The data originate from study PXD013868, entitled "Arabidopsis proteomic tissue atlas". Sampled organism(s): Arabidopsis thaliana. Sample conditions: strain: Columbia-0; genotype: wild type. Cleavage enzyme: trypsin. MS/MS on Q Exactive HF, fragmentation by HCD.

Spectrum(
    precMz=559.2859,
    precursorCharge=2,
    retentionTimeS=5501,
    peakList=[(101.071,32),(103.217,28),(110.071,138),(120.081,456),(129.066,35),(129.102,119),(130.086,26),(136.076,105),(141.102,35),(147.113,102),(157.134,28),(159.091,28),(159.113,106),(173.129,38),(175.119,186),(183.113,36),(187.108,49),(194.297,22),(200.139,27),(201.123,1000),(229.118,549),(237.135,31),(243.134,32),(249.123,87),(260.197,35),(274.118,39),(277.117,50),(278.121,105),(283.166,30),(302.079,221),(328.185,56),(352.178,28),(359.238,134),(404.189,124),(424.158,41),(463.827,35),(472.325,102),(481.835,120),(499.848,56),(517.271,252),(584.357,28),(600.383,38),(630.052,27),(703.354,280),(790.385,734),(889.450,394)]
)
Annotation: 175.12 = y(1) +R | 404.19 = y(3) +ND | 517.27 = y(4) +L | 703.35 = y(5) +W | 352.18 = y(5) 2+ | 790.39 = y(6) +S | 889.45 = y(7) +V | 229.12 = b(2) +DI | 328.19 = b(3) +V | 201.12 = a(2) | 159.11 = internal VS-CO | 187.11 = internal VS | 274.12 = internal SW | 159.09 = immonium W
Call: DIVSWLNDR
Confidence: confident, 99%
Modifications: none
Chemical formula: C49H76N14O16
Intensity explained: 61%
Bonds covered: 6 of 8
Organism: Arabidopsis thaliana
Observed mass: 1116.557 Da
Order taken from the database: D1-I2, N7-D8